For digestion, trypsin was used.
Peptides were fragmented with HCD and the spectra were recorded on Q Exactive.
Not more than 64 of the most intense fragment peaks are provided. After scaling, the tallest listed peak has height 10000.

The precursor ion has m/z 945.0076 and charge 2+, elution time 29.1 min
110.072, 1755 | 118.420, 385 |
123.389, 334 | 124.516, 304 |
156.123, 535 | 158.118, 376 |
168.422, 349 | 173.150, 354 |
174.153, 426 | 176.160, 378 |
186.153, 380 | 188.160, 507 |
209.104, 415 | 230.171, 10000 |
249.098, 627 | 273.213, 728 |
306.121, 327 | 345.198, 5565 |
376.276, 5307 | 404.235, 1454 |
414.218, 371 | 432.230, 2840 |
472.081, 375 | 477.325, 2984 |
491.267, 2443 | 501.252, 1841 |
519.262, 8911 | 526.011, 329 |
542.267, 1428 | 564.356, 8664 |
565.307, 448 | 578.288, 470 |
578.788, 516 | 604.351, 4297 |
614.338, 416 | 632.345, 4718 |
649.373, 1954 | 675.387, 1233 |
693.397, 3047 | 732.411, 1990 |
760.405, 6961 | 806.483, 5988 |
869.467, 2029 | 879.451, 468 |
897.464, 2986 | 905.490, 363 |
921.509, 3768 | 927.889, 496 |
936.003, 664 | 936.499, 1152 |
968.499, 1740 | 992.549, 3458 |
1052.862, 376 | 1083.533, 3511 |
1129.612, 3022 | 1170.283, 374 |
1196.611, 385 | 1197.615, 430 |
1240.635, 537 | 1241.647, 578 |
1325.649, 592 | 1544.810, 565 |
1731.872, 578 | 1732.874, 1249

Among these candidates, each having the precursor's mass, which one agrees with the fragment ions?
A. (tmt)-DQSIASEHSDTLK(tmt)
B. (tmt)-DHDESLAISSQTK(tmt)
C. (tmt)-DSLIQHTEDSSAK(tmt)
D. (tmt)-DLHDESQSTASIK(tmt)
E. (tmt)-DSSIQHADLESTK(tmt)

E - (tmt)-DSSIQHADLESTK(tmt).

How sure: confident, 99%
Fragment assignments: {"intact tag": 230.171, "b3+": 519.262, "y3+": 564.356, "b5+": 760.405, "y5+": 806.483, "b1+": 345.198, "y1+": 376.276, "b4+": 632.345, "a4+": 604.351, "y6+": 921.509, "b8+": 1083.533, "y7+": 992.549, "y4+": 693.397, "y8+": 1129.612, "b6+": 897.464, "y2+": 477.325, "b2+": 432.230, "a3+": 491.267, "a6+": 869.467, "a5+": 732.411, "b3-H2O+": 501.252, "H immonium": 110.072, "b7+": 968.499, "a2+": 404.235, "b8++": 542.267, "y4-H2O+": 675.387, "p-NH3++": 936.499, "p-H2O++": 936.003, "b10+": 1325.649, "y9-NH3+ isotope": 1241.647, "y12+": 1544.810, "y9-NH3+": 1240.635, "b6-H2O+": 879.451, "y8++": 565.307, "b9+ isotope": 1197.615, "b4-H2O+": 614.338, "HA internal": 209.104, "b9+": 1196.611, "b2-H2O+": 414.218}